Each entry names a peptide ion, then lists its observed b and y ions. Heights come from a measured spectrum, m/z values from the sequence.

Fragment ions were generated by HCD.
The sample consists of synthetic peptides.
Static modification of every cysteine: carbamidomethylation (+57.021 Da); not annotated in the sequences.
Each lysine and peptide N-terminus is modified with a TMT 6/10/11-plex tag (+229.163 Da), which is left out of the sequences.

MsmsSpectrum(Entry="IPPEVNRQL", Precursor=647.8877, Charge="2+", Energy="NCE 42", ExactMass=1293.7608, ms2={
    952.521: (100, "y8"),
    343.254: (82, "b1"),
    855.468: (28, "y7"),
    629.373: (19, "y5"),
    666.402: (15, "b4"),
    476.764: (10, "y8 2+"),
    758.416: (9, "y6"),
    428.238: (8, "y7 2+"),
    416.262: (6, "y3"),
    530.305: (6, "y4"),
    260.160: (4, "y2"),
    440.307: (3, "b2"),
    518.311: (3, "b7 2+"),
    765.471: (3, "b5"),
    132.102: (2, "y1"),
    879.514: (2, "b6"),
    582.340: (1, "b8 2+")
})

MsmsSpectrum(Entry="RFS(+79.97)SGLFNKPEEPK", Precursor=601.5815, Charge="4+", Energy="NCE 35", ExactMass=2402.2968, ms2={
    602.371: (100, "y3"),
    473.328: (22, "y2"),
    376.276: (17, "y1"),
    301.689: (13, "y3 2+"),
    828.466: (11, "y5"),
    723.922: (10, "y8 2+"),
    568.663: (7, "y11 3+"),
    650.387: (7, "y7 2+"),
    422.699: (6, "b5 2+"),
    593.366: (6, "y6 2+"),
    852.490: (6, "y11 2+"),
    479.241: (4, "b6 2+"),
    525.953: (4, "b9 3+"),
    193.639: (3, "b1 2+"),
    237.168: (3, "y2 2+"),
    414.737: (3, "y5 2+"),
    780.464: (3, "y9 2+"),
    808.974: (3, "y10 2+"),
    350.673: (2, "b3 2+"),
    386.271: (2, "b1"),
    552.776: (2, "b7 2+"),
    267.173: (1, "b2 2+"),
    644.332: (1, "b12 3+")
})

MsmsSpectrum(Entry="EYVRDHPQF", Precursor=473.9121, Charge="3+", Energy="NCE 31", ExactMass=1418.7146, ms2={
    515.269: (100, "b6 2+"),
    446.740: (49, "b5 2+"),
    391.198: (8, "y3"),
    627.825: (7, "b8 2+"),
    563.796: (5, "b7 2+"),
    166.086: (3, "y1"),
    892.473: (3, "b5"),
    294.145: (2, "y2"),
    359.213: (2, "b1"),
    389.226: (2, "b4 2+"),
    522.276: (2, "b2"),
    621.345: (1, "b3")
})

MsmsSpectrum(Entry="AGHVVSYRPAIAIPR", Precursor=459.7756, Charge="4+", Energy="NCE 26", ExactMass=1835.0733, ms2={
    621.870: (100, "y11 2+"),
    572.335: (73, "y10 2+"),
    495.288: (55, "b3"),
    248.147: (36, "b3 2+"),
    297.682: (27, "b4 2+"),
    671.404: (17, "y12 2+"),
    347.216: (7, "b5 2+"),
    358.229: (6, "b2"),
    456.293: (5, "y4"),
    528.819: (5, "y9 2+"),
    594.356: (4, "b4"),
    726.420: (3, "b12 2+"),
    737.467: (3, "y7"),
    272.172: (2, "y2"),
    367.212: (2, "b8 3+"),
    390.732: (2, "b6 2+"),
    460.936: (2, "b11 3+"),
    484.616: (2, "b12 3+"),
    634.359: (2, "b10 2+"),
    175.119: (1, "y1"),
    447.938: (1, "y12 3+"),
    569.377: (1, "y5")
})

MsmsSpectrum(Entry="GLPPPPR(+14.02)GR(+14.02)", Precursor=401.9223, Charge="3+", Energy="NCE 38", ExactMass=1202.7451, ms2={
    400.276: (100, "b2"),
    402.746: (24, "y7 2+"),
    354.219: (11, "y6 2+"),
    287.192: (9, "b1"),
    189.135: (5, "y1"),
    610.378: (5, "y5"),
    707.431: (5, "y6"),
    305.693: (4, "y5 2+"),
    246.156: (3, "y2"),
    497.328: (2, "b3"),
    513.326: (2, "y4"),
    804.484: (2, "y7"),
    257.166: (1, "y4 2+"),
    459.288: (1, "y8 2+")
})

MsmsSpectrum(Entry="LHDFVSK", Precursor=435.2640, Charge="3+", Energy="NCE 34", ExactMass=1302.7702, ms2={
    298.174: (100, "b3 2+"),
    463.308: (94, "y2"),
    595.340: (38, "b3"),
    240.660: (35, "b2 2+"),
    562.376: (26, "y3"),
    371.708: (20, "b4 2+"),
    376.276: (16, "y1"),
    343.254: (14, "b1"),
    480.313: (12, "b2"),
    742.409: (7, "b4"),
    709.445: (5, "y4"),
    421.242: (1, "b5 2+"),
    824.472: (1, "y5")
})